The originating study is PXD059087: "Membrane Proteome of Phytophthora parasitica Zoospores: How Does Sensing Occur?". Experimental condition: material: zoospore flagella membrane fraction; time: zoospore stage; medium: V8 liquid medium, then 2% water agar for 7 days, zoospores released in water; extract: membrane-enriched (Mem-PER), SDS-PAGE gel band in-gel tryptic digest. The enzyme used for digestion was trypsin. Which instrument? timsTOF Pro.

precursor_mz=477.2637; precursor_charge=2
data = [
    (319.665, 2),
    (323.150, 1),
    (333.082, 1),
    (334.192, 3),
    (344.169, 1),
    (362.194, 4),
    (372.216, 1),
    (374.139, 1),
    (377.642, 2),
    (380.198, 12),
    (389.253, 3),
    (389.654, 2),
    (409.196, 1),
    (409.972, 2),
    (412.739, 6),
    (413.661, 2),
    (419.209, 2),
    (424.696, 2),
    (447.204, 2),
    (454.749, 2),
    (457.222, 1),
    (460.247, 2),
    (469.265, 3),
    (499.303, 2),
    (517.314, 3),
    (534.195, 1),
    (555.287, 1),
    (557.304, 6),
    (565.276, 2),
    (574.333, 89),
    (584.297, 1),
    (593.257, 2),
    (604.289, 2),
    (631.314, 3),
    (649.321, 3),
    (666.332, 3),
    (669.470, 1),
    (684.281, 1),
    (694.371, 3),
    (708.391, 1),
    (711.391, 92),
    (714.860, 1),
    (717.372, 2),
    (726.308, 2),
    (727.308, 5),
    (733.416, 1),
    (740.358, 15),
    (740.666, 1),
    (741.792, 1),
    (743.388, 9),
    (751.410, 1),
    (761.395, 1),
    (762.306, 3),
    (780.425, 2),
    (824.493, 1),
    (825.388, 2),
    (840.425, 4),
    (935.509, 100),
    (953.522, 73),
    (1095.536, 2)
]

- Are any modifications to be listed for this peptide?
  The answer is no.

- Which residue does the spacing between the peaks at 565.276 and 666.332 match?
  The spacing comes out at 101.056. That corresponds to threonine (T), residue mass 101.048.

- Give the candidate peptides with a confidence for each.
  1. ELHGQTLR, 0.99

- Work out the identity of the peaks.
  * 323.150 = HGQ internal
* 380.198 = b3
* 389.253 = y3
* 412.739 = y7(2+)
* 419.209 = b4-18
* 499.303 = y4-18
* 517.314 = y4
* 557.304 = y5-17
* 565.276 = b5
* 574.333 = y5
* 666.332 = b6
* 694.371 = y6-17
* 711.391 = y6
* 761.395 = b7-18
* 824.493 = y7
* 953.522 = parent

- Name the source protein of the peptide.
  Annexin (Annexin) Family (AM587_10009656, A0A0W8CHU2), residues 66 to 73; it is shared, with other genes numbering 2.